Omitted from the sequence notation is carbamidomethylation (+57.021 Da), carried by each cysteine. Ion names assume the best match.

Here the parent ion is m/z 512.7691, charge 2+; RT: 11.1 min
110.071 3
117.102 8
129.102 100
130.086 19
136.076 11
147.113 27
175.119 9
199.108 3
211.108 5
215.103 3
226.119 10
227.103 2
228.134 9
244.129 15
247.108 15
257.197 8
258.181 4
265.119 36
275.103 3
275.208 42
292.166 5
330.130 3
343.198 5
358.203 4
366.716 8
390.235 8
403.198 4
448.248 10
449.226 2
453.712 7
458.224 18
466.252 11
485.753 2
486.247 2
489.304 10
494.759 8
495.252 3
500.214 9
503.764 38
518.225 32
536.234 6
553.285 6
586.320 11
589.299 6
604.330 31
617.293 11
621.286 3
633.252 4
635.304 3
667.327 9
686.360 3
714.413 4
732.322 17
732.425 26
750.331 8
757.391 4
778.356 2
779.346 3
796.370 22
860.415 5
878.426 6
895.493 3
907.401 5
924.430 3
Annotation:
129.102,y(1)-H2O
275.208,y(2)
503.764,precursor-H2O++
265.119,a(2)
518.225,b(4)-H2O
604.330,y(5)
147.113,y(1)
732.425,y(6)
130.086,y(1)-NH3
458.224,internal KDVD
732.322,b(6)-H2O
244.129,internal KD
586.320,y(5)-H2O
136.076,Imm-Y
617.293,b(5)-H2O
489.304,y(4)
448.248,y(7)++
366.716,y(6)++
257.197,y(2)-H2O
750.331,b(6)
390.235,y(3)
536.234,b(4)
878.426,b(7)
292.166,internal YK
860.415,b(7)-H2O
343.198,internal KDV
714.413,y(6)-H2O
258.181,y(2)-NH3
403.198,b(3)-H2O
358.203,y(6)-NH3++
330.130,internal DVD
635.304,b(5)
275.103,b(2)-H2O
895.493,y(7)
215.103,internal DV
Assignment: EYKDVDKK
Confidence: 99%
PTMs: none | Explained intensity: 75% | Protein: Adenylyl cyclase-associated protein 1 (CAP1, Q01518) | Protein positions: 171-178 | Residues whose order the peaks leave open: none

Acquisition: The biological material was derived from Homo sapiens. Experimental condition: clinical group: histologically normal; time: adult; material: natural killer cells; extract: SDS-PAGE gel protein fractionation; method: gel fractionation, LTQ Orbitrap Elite; fraction: 13. The protease used was trypsin. The data were collected using HCD fragmentation.